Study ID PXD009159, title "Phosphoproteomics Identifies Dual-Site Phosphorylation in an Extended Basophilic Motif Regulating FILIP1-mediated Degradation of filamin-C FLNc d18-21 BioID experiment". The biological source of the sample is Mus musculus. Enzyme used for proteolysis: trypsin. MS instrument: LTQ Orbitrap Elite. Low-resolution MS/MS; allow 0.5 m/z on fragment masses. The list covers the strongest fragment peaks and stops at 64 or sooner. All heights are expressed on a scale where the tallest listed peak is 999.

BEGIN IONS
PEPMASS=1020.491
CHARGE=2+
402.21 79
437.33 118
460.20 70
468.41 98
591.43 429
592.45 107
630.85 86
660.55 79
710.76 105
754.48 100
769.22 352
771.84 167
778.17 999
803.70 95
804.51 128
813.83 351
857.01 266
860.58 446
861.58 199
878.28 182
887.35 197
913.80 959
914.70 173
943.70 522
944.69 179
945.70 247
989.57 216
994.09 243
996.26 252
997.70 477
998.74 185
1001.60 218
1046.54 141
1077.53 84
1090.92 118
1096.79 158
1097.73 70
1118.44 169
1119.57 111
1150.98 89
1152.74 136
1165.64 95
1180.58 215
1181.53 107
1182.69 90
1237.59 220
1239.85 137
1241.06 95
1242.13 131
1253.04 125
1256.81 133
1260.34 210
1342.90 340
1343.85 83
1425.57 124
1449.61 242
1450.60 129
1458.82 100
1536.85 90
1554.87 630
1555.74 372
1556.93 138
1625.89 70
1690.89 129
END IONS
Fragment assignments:
591.43 → y4
803.70 → y6
860.58 → y7
997.70 → y8
1096.79 → y9
1342.90 → y11
1554.87 → y13
778.17 → y13++
1625.89 → y14
813.83 → y14++
857.01 → y15++
913.80 → y16++
1180.58 → b11
1237.59 → b12
1449.61 → b14
943.70 → b17++
1536.85 → y13-H2O
769.22 → y13-H2O++
468.41 → b5-H2O
592.45 → y4 isotope
861.58 → y7 isotope
998.74 → y8 isotope
1097.73 → y9 isotope
1181.53 → b11 isotope
1343.85 → y11 isotope
1450.60 → b14 isotope
1555.74 → y13 isotope
Hits:
  VDISAPDMDVHGPDWHLK(+8.01) 99%
Mods: a heavy SILAC label on K18
Explained intensity: 61%
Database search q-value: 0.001
Protein: AHNAK nucleoprotein (Ahnak, E9Q616)
Residues: 4076-4093
Organism: Mus musculus
Order not shown by the fragments: V1-D2, P6-D7, M8-D9, P13-D14, W15-L17